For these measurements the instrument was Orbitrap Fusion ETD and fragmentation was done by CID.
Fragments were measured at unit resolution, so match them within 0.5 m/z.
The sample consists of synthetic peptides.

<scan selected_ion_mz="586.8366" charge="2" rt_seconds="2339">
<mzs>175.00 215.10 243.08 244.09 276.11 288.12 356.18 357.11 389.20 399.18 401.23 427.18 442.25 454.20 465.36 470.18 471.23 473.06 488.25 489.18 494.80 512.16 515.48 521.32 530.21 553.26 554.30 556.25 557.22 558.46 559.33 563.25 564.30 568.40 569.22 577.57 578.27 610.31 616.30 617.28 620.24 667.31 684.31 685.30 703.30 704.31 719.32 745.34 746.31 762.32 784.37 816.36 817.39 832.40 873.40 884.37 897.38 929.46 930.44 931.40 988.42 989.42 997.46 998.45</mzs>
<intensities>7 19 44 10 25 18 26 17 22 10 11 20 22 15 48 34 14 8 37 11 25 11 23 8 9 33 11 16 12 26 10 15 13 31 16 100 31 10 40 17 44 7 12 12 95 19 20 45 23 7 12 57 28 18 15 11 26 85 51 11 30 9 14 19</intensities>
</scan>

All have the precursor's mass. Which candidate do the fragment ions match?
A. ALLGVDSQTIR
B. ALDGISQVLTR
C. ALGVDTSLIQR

Answer: B
Match counts for b and y ions: 10 for A, 17 for B and 8 for C.

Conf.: very strong, 99%
Assignments: 175.00 -> y1; 276.11 -> y2; 357.11 -> b4; 389.20 -> y3; 470.18 -> b5; 488.25 -> y4; 489.18 -> y4 iso1; 494.80 -> y9(2+); 577.57 -> parent-H2O(2+); 616.30 -> y5; 617.28 -> y5 iso1; 667.31 -> b7-H2O; 685.30 -> b7; 703.30 -> y6; 704.31 -> y6 iso1; 784.37 -> b8; 816.36 -> y7; 817.39 -> y7 iso1; 873.40 -> y8; 897.38 -> b9; 988.42 -> y9; 989.42 -> y9 iso1; 998.45 -> b10